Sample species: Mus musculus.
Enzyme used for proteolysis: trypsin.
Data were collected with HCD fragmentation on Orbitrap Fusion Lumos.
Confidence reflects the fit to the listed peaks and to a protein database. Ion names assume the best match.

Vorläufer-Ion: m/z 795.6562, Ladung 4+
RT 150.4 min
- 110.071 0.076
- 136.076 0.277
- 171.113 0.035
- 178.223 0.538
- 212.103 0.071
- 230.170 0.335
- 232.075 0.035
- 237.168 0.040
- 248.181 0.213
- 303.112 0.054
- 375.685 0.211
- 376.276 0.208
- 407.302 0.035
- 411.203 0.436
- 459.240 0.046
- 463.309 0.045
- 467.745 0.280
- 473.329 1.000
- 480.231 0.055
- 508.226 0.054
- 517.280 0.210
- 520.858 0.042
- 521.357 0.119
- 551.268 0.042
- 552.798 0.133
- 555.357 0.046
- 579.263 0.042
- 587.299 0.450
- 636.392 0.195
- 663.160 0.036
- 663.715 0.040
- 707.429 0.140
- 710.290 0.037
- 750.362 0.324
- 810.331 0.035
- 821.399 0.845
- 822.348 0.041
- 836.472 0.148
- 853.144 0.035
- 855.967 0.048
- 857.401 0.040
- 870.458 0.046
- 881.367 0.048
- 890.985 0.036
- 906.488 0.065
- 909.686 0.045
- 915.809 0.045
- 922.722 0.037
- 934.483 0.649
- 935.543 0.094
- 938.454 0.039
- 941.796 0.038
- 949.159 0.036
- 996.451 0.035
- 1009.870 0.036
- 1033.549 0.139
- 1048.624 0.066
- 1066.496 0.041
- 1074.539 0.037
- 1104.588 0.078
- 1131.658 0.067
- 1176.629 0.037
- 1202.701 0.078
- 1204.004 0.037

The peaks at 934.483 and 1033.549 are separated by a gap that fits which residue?
The match is valine (V): gap 99.066, residue mass 99.068.

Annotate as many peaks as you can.
376.276 [y1 +K[+229.1629]]; 473.329 [y2 +P]; 237.168 [y2^2]; 636.392 [y3 +Y]; 707.429 [y4 +A]; 836.472 [y5 +E]; 935.543 [y6 +V]; 1048.624 [y7 +I]; 459.240 [b3 +[+229.1629]-DGG]; 587.299 [b4 +Q]; 750.362 [b5 +Y]; 821.399 [b6 +A]; 934.483 [b7 +L]; 1033.549 [b8 +V]; 1104.588 [b9 +A]; 1066.496 [b20^2]; 1131.658 [y8-CH4SO]; 1202.701 [y9-CH4SO]; 906.488 [a7]; 171.113 [int(VA)]; 232.075 [int(AC[+57.0215])]; 303.112 [int(AAC[+57.0215])]; 110.071 [Imm-H]; 136.076 [Imm-Y]; 230.170 [intact tag]

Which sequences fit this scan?
* [+229.1629]-DGGQYALVAAC[+57.0215]AAGGQGHAM[+15.9949]IVEAYPK[+229.1629] 99%

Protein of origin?
Trifunctional enzyme subunit beta, mitochondrial (Hadhb, Q99JY0), residues 449 to 475.

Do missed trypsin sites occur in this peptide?
No, none.

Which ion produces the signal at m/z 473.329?
What appears at m/z 473.329 is y2, namely the last 2 residues (PK), charge 1+.

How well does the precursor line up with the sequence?
Theory gives m/z 795.6559; the error is then +0.4 ppm.